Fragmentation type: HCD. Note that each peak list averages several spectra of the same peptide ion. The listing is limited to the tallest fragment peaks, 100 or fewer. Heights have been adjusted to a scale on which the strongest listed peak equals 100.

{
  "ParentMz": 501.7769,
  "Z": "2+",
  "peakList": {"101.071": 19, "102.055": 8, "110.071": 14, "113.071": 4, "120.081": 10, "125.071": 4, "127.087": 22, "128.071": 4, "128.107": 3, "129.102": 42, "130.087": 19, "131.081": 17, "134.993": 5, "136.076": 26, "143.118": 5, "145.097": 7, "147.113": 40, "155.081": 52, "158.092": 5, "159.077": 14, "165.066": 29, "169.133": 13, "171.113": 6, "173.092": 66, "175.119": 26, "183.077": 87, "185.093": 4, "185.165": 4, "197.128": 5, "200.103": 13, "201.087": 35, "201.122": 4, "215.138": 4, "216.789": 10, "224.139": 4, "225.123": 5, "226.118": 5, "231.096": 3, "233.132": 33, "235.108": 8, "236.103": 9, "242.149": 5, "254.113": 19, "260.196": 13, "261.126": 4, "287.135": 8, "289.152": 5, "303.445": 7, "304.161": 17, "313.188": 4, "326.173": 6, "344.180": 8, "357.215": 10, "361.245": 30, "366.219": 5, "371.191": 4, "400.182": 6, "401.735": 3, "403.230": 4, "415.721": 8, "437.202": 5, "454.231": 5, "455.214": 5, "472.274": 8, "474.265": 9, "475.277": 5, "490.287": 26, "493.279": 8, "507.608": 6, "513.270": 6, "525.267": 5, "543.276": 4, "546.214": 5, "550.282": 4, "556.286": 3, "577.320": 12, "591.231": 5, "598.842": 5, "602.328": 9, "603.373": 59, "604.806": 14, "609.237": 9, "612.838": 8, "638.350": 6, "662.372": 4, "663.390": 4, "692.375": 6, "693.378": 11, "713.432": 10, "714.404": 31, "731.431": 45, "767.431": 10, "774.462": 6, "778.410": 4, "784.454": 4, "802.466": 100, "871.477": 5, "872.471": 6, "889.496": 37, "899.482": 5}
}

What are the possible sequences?
(ac)-ASAQLETIK
Reliability: 0.99

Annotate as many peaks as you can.
101.071 → imm Q
102.055 → imm E
129.102 → y1-H2O
130.087 → y1-NH3
131.081 → SA-CO internal
147.113 → y1
159.077 → SA internal
173.092 → a2
183.077 → b2-H2O
197.128 → TI-H2O internal
200.103 → AQ internal
201.087 → b2
215.138 → TI internal
231.096 → ET internal
242.149 → QL internal
254.113 → b3-H2O
260.196 → y2
287.135 → SAQ internal
313.188 → AQL internal
326.173 → LET-H2O internal
344.180 → LET internal
357.215 → y6-H2O 2+
361.245 → y3
366.219 → y6 2+
371.191 → QLE internal
400.182 → b4
401.735 → y7 2+
472.274 → y4-H2O
490.287 → y4
513.270 → b5
603.373 → y5
714.404 → y6-NH3
731.431 → y6
784.454 → y7-H2O
802.466 → y7
872.471 → y8-NH3
889.496 → y8

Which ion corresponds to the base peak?
m/z 802.466 represents y7, namely the last 7 residues (AQLETIK), charge 1+.